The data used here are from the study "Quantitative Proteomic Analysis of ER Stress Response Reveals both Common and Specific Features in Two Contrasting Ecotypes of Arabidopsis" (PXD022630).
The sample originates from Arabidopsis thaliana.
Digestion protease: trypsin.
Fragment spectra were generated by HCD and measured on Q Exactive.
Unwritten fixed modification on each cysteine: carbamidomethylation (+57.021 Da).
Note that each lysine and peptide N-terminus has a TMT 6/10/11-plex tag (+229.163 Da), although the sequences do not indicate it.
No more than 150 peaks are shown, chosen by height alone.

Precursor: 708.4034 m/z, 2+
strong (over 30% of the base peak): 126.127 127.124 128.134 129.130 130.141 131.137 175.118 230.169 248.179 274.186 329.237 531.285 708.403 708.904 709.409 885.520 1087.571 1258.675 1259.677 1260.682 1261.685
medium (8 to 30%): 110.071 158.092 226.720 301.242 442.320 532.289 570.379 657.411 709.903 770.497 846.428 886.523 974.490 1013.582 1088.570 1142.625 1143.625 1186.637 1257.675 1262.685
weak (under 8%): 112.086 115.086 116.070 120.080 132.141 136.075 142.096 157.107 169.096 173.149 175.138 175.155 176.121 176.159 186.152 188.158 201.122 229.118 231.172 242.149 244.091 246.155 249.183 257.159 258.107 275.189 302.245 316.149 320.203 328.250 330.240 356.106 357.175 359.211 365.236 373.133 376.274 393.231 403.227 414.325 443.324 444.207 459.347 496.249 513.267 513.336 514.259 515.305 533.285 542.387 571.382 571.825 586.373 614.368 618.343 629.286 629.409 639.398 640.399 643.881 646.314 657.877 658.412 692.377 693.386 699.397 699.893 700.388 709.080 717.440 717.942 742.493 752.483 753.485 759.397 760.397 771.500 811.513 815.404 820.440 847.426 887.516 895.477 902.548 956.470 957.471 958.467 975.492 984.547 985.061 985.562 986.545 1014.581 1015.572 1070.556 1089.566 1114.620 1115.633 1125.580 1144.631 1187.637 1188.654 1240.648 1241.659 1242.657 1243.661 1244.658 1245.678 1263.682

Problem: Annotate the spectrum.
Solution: 175.118 y_1 +R, 274.186 y_2 +V, 403.227 y_3 +E, 531.285 y_4 +Q, 646.314 y_5 +D, 759.397 y_6 +L, 846.428 y_7 +S, 974.490 y_8 +Q, 1087.571 y_9 +L, 329.237 b_1 +V, 442.320 b_2 +L, 570.379 b_3 +Q, 657.411 b_4 +S, 770.497 b_5 +L, 885.520 b_6 +D, 1013.582 b_7 +Q, 1142.625 b_8 +E, 157.107 y_1-H2O, 158.092 y_1-NH3, 257.159 y_2-NH3, 514.259 y_4-NH3, 629.286 y_5-NH3, 956.470 y_8-H2O, 639.398 b_4-H2O, 752.483 b_5-H2O, 301.242 a_1, 414.325 a_2, 542.387 a_3, 629.409 a_4, 742.493 a_5, 1114.620 a_8, 699.397 parent-H2O(2+), 699.893 parent-NH3(2+), 708.403 parent(2+), 201.122 int. SL, 229.118 int. LD, 242.149 int. LQ, 244.091 int. DQ, 258.107 int. QE, 316.149 int. SLD, 357.175 int. LDQ, 373.133 int. DQE, 444.207 int. QSLD, 112.086 Imm-R-NH3, 230.169 cleaved tag, 126.127 reporter ion, 127.124 reporter ion, 128.134 reporter ion, 129.130 reporter ion, 130.141 reporter ion, 131.137 reporter ion, 132.141 reporter ion iso1, 176.121 y_1 iso1, 231.172 cleaved tag iso1, 275.189 y_2 iso1, 302.245 a_1 iso1, 330.240 b_1 iso1, 443.324 b_2 iso1, 532.289 y_4 iso1, 533.285 y_4 iso2, 571.382 b_3 iso1, 640.399 b_4-H2O iso1, 658.412 b_4 iso1, 700.388 parent-NH3(2+) iso1, 708.904 parent(2+) iso1, 709.409 parent(2+) iso2, 709.903 parent(2+) iso3, 753.485 b_5-H2O iso1, 760.397 y_6 iso1, 771.500 b_5 iso1, 847.426 y_7 iso1, 886.523 b_6 iso1, 887.516 b_6 iso2, 975.492 y_8 iso1, 1014.581 b_7 iso1, 1015.572 b_7 iso2, 1088.570 y_9 iso1, 1089.566 y_9 iso2, 1115.633 a_8 iso1, 1143.625 b_8 iso1, 1144.631 b_8 iso2

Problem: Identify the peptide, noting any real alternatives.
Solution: VLQSLDQEVR
Confidence in the match: firm

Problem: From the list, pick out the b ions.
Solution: b1, b2, b3, b4, b5, b6, b7 and b8.